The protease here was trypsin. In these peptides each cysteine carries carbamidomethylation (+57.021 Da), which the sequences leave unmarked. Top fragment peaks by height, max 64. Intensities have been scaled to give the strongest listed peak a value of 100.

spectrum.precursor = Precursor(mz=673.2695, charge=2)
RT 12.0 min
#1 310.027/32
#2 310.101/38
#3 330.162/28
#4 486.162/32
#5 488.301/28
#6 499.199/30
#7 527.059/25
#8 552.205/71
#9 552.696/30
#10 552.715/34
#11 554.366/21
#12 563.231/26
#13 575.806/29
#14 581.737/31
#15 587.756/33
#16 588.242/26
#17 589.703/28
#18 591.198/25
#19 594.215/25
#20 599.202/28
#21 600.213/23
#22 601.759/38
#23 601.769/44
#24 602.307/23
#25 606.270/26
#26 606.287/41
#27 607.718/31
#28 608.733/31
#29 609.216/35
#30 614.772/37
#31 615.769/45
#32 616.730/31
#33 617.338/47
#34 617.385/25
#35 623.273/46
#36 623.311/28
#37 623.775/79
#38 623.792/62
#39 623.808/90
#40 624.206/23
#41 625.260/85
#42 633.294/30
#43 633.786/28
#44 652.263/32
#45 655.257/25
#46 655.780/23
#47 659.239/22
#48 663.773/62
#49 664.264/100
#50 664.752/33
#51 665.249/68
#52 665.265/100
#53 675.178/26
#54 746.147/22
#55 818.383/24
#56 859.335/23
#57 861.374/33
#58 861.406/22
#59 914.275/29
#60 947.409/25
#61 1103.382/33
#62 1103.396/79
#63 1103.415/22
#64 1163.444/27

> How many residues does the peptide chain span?
The peptide has 9 residues.

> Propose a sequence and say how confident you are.
LEY(ph)Y(ph)ENARK - 0.99

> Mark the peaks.
486.16 → b3+
488.30 → y4+
552.21 → y7++
591.20 → b8-H2O++
600.21 → b8++
607.72 → y8-H2O++
616.73 → y8++
617.34 → y5+
664.26 → parent-H2O++
664.75 → parent-NH3++
1103.40 → y7+

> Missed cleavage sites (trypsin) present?
Total missed: 1 (after R8).